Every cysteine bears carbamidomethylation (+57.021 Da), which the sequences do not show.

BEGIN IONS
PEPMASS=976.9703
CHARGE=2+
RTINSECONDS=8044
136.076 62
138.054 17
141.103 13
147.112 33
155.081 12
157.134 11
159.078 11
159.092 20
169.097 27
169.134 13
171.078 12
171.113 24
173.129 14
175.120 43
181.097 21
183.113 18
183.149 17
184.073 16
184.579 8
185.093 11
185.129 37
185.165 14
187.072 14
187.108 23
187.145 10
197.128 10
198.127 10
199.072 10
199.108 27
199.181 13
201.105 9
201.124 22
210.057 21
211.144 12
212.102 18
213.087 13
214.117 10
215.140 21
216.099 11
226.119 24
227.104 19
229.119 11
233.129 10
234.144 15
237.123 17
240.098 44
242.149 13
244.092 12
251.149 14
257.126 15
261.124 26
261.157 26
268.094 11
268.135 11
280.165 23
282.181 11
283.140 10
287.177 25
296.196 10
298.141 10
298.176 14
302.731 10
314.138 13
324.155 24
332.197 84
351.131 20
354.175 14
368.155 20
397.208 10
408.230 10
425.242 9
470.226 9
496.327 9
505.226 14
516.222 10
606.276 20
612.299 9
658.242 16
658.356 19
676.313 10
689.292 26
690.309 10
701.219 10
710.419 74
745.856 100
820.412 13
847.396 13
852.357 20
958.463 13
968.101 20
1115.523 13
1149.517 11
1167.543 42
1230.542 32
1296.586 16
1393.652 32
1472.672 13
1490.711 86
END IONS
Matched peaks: 147.112 (y(1)), 261.157 (y(2)), 505.226 (y(4)), 606.276 (y(5)), 820.412 (y(7)), 1167.543 (y(10)), 1296.586 (y(11)), 1393.652 (y(12)), 1490.711 (y(13)), 745.856 (y(13)^2+), 185.129 (b(2)), 332.197 (b(3)), 1472.672 (y(13)-H2O), 1115.523 (b(10)-H2O), 157.134 (a(2)), 324.155 (internal-PPE), 136.076 (immonium Y)
Peptide call: LAFMPPEPSYTITEDNK
Est. probability: 99%
Chemical formula: C88H133N19O29S
Calculated monoisotopic mass: 1951.9237 Da
Error: +1.2 ppm
Intensity explained: 32%
From protein: Alpha/beta hydrolase domain-containing protein aho-3 (aho-3, Q21221)
Protein positions: 50-66
Protein's organism: Caenorhabditis elegans
Measured neutral mass: 1951.926 Da
Order not fixed by the main ion series: L1-A2, P8-Y10, T11-I12, E14-D15

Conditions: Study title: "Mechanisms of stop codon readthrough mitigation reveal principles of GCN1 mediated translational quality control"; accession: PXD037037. The study's record names Caenorhabditis elegans and Homo sapiens. Digested with trypsin. Instrument: Q Exactive HF (fragmentation by HCD).